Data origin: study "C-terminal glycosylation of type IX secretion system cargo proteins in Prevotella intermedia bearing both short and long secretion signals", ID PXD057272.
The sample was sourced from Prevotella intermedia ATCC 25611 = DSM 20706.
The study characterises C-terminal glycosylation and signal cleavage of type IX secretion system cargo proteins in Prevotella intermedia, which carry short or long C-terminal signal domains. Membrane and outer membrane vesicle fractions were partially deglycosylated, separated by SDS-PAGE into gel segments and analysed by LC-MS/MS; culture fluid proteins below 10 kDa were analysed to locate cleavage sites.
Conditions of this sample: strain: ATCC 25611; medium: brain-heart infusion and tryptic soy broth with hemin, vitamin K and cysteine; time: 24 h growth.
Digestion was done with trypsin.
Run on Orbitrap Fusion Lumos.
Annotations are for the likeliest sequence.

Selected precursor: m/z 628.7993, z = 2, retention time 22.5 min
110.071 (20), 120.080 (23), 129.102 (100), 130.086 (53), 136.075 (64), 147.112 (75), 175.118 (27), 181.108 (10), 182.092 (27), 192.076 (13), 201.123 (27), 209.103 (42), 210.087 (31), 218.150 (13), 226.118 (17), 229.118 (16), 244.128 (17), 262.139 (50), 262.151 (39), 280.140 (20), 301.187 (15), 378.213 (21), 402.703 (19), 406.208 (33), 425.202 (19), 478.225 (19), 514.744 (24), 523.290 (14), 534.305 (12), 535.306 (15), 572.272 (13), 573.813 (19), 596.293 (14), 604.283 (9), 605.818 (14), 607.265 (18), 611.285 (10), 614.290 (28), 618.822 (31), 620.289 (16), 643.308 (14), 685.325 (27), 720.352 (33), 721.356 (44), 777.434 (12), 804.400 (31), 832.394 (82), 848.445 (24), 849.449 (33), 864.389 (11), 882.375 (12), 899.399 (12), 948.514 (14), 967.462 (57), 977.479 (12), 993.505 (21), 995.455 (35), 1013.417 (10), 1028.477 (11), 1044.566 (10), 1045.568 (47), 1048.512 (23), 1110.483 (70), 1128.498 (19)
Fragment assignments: 147.112 -> y1 +K | 262.139 -> y2 +D | 425.202 -> y3 +Y | 572.272 -> y4 +F | 643.308 -> y5 +A | 1028.477 -> y8 +NRD | 514.744 -> y8++ | 229.118 -> b2 +VE | 614.290 -> b5 +NRD | 685.325 -> b6 +A | 832.394 -> b7 +F | 995.455 -> b8 +Y | 1110.483 -> b9 +D | 129.102 -> y1-H2O | 130.086 -> y1-NH3 | 244.128 -> y2-H2O | 201.123 -> a2 | 804.400 -> a7 | 967.462 -> a8 | 620.289 -> prec-NH3++ | 120.080 -> immonium F | 136.075 -> immonium Y
Sequences that fit:
#1 VENRDAFYDK - 0.99
Elemental formula: C55H81N15O19
Monoisotopic mass: 1255.5833 Da
Precursor mass error: +0.6 ppm
Intensity explained: 50%
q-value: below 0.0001
Residues the ladder does not order: V1-E2, N3-D5
Probable co-eluting peptide: AHAIDVTTDDAK, 2+, precursor 628.81. Ions: 209.103 -> b2 | 218.150 -> y2 | 280.140 -> b3 | 864.389 -> y8 | 977.479 -> y9 | 1048.512 -> y10